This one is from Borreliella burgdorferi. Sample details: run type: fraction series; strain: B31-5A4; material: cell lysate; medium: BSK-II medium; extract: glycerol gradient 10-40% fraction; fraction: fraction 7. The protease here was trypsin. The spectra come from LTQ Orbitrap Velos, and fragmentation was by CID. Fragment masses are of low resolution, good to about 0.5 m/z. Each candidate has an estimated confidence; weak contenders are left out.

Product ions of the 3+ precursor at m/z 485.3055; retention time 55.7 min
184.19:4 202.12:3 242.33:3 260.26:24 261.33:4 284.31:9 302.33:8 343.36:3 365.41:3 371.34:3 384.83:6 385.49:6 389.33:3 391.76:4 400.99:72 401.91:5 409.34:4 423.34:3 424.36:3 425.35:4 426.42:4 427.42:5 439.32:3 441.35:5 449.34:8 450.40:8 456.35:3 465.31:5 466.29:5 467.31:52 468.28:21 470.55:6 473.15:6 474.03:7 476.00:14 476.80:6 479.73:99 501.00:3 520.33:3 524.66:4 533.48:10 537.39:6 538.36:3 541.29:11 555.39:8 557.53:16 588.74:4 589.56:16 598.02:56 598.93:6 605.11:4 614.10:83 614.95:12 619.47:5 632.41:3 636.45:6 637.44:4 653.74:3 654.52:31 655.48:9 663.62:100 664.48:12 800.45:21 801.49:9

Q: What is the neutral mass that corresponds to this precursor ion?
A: 1452.895 Da, obtained as 3 × (m/z − 1.00728).

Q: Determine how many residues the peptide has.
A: 13 residues long.

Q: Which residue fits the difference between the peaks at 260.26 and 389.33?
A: It works out to 129.07, which fits glutamate (E) (residue mass 129.04).

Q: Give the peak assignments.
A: 260.26 (y2 +IK), 389.33 (y3 +E), 632.41 (y5 +KD), 800.45 (y7 +PA), 400.99 (y7^2), 501.00 (y9^2 +TV), 557.53 (y10^2 +L), 614.10 (y11^2 +I), 663.62 (y12^2 +V), 555.39 (b5), 476.00 (b9^2), 533.48 (b10^2 +D), 598.02 (b11^2 +E), 537.39 (b5-H2O), 654.52 (b6 or b12^2), 479.73 (parent-H2O^3), 801.49 (y7+i)

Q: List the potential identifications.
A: KVILTVPAKDEIK 99%

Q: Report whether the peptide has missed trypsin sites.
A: 2, located after K1 and K9.

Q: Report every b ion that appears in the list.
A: b5, b9, b10 and b11.

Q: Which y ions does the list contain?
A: y2, y3, y5, y7, y9, y10, y11 and y12.

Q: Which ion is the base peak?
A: The signal at m/z 663.62 corresponds to y12^2, namely the last 12 residues (VILTVPAKDEIK), charge 2+.